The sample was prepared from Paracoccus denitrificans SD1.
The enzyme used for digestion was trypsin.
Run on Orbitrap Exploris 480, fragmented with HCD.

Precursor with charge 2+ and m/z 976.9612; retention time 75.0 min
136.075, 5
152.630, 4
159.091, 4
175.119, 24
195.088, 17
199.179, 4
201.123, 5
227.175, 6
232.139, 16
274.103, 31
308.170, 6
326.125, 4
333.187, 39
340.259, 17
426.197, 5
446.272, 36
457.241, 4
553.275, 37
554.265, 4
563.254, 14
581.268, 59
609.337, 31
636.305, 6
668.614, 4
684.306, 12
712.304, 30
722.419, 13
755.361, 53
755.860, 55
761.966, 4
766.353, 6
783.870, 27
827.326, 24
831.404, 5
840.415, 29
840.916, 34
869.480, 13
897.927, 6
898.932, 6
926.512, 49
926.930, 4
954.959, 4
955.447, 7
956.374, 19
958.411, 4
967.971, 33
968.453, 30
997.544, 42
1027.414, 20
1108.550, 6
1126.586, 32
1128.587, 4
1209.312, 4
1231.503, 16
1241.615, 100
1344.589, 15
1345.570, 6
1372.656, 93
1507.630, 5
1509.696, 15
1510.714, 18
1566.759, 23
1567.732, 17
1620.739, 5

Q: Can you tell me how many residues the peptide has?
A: The peptide is 18 residues long.

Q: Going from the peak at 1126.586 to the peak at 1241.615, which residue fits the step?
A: Observed difference: 115.029. Matching residue: aspartate (D). Residue mass: 115.027.

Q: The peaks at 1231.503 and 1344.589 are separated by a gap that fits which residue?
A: The step is 113.086; leucine or isoleucine (L/I) has residue mass 113.084 and matches it.

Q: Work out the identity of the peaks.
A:
| m/z | ion |
|---|---|
| 175.119 | y1 +R |
| 232.139 | y2 +G |
| 333.187 | y3 +T |
| 446.272 | y4 +I |
| 609.337 | y5 +Y |
| 722.419 | y6 +L |
| 869.480 | y7 +F |
| 926.512 | y8 +G |
| 997.544 | y9 +A |
| 1126.586 | y10 +E |
| 1241.615 | y11 +D |
| 1372.656 | y12 +M |
| 1509.696 | y13 +H |
| 755.361 | y13++ |
| 783.870 | y14++ +G |
| 840.415 | y15++ +L |
| 897.927 | y16++ +D |
| 274.103 | b3 +TGD |
| 581.268 | b6 +LGH |
| 712.304 | b7 +M |
| 827.326 | b8 +D |
| 956.374 | b9 +E |
| 1027.414 | b10 +A |
| 1231.503 | b12 +GF |
| 1344.589 | b13 +L |
| 1620.739 | b15 +YI |
| 831.404 | y15-H2O++ |
| 426.197 | b5-H2O |
| 563.254 | b6-H2O |
| 553.275 | a6 |
| 968.453 | prec-NH3++ |
| 195.088 | GH internal |
| 308.170 | LGH internal |
| 326.125 | GHM internal |
| 136.075 | imm Y |
| 755.860 | y13++ isotope |
| 840.916 | y15++ isotope |

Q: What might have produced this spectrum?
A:
1. TGDLGHMDEAGFLYITGR: high, 99%